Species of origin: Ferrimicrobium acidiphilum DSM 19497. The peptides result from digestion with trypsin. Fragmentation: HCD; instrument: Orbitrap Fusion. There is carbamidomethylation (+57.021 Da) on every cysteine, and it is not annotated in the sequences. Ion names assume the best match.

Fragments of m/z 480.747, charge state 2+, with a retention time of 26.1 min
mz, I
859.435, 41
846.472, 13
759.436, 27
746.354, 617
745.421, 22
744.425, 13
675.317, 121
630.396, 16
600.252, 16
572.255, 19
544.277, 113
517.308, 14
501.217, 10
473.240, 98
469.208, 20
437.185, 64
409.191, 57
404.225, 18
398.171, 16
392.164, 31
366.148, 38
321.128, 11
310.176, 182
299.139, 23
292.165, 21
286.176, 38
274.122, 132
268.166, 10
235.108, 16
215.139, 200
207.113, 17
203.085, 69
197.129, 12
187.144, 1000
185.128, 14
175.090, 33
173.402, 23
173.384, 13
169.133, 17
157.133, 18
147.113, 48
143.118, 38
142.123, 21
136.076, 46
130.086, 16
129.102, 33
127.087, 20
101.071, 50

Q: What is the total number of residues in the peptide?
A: 8 residues in total.

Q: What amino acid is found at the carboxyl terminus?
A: K = lysine.

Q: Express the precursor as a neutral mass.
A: 959.479 Da [(m/z − 1.00728) × 2].

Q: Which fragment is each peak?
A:
y1-18 129.10
y1-17 130.09
imm. Y 136.08
y1 147.11
internal LA-28 157.13
internal LA 185.13
a2 187.14
b2-18 197.13
internal AY-28 207.11
b2 215.14
internal AY 235.11
b3-18 268.17
internal AMA 274.12
b3 286.18
y2-18 292.17
y2 310.18
internal MAY 366.15
internal AYY 398.17
internal AMAY 437.19
y3 473.24
y4 544.28
y5 675.32
y6 746.35
y7 859.44

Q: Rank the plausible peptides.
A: TLAMAYYK, 0.99
Looks chimeric with: AMELIAASR/2 at m/z 481.26, with b2 203.09, y4 404.23, y5 517.31, y6 630.40, y7 759.44